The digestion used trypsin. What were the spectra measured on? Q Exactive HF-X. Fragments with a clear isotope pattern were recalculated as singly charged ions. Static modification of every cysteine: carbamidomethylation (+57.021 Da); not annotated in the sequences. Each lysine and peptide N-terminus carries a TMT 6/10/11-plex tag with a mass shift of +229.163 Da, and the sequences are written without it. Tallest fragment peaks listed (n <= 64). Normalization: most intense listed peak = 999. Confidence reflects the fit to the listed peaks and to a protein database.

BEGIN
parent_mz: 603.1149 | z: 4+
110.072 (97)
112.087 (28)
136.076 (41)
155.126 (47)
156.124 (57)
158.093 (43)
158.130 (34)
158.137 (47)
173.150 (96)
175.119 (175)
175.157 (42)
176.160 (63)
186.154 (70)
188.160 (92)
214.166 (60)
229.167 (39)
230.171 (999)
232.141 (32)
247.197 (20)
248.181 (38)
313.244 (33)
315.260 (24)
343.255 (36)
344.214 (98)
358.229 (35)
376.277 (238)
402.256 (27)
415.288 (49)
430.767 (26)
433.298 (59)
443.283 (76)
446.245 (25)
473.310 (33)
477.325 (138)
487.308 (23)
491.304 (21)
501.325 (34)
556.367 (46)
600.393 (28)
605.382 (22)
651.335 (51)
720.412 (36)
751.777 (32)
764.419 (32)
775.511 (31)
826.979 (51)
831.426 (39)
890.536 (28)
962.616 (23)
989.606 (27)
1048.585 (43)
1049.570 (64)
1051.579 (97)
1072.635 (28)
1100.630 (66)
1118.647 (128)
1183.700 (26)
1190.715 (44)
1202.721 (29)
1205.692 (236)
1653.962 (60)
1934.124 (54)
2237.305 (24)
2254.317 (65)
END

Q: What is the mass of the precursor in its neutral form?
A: 2408.430 Da, from (m/z − 1.00728) × 4.

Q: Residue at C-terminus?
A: Lysine (K).

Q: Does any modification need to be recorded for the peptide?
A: None to report.

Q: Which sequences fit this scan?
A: SEKSVEITKQDTK
Confidence: 99%

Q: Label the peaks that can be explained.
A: 230.17 -> whole tag, 376.28 -> y1, 402.26 -> b3(2+), 446.25 -> b2, 477.33 -> y2, 720.41 -> y4, 775.51 -> a3, 890.54 -> b4, 989.61 -> b5, 1100.63 -> b6-H2O, 1118.65 -> b6

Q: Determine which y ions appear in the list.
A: y1, y2 and y4.

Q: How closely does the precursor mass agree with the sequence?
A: Expected m/z 603.1147; deviation +0.3 ppm.

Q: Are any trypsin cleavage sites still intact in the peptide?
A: missed=2; after K3 and K9.